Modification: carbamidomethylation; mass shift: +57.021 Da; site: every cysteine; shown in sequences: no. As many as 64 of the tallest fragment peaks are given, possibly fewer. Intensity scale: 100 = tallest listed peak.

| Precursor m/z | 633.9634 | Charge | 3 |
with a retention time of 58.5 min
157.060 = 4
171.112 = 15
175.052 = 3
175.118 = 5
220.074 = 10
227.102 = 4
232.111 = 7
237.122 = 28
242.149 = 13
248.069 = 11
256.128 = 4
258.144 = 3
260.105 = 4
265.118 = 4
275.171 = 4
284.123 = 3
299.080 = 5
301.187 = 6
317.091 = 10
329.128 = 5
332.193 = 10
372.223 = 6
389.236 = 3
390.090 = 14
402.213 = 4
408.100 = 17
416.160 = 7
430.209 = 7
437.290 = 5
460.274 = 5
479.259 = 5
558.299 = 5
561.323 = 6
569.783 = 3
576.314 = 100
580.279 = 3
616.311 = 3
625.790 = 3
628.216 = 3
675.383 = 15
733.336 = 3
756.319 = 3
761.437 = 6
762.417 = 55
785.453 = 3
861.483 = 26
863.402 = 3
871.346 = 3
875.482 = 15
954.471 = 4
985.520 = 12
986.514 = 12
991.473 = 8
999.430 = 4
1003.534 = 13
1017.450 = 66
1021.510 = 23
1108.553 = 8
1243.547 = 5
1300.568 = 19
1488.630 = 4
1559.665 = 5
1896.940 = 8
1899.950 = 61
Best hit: AVAVAGMGPEPGDDQDKDK
Match confidence: very likely, 90%
Mods: none; Formula: C78H126N22O31S; Calculated monoisotopic mass: 1898.8680 Da; Error: +0.2 ppm; Backbone bonds with an ion: 7 of 18; Measured neutral mass: 1898.868 Da; Stretches of unproven order: A1-V2, G6-M7, P9-E10, P11-K19
Identified fragments: 1017.450 (y9) | 1243.547 (y11) | 1300.568 (y12) | 1488.630 (y14) | 1559.665 (y15) | 171.112 (b2) | 242.149 (b3) | 372.223 (y3-H2O) | 999.430 (y9-H2O)
Looks chimeric with: CSCVSVPFGGAK, 2+, precursor 634.79. Ions: 248.069 (b2) | 275.171 (y3) | 332.193 (y4) | 408.100 (b3) | 479.259 (y5) | 576.314 (y6) | 675.383 (y7) | 762.417 (y8) | 861.483 (y9) | 1021.510 (y10) | 1108.553 (y11)

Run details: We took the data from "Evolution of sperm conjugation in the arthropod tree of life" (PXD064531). Sample conditions: organism: Cuerna striata; material: spermatostyles (pooled from several males); extract: SDS-PAGE gel slice, in-gel tryptic digest; fraction: gel slice 3. Digestion of the proteins employed trypsin. Recorded on Orbitrap Fusion Lumos.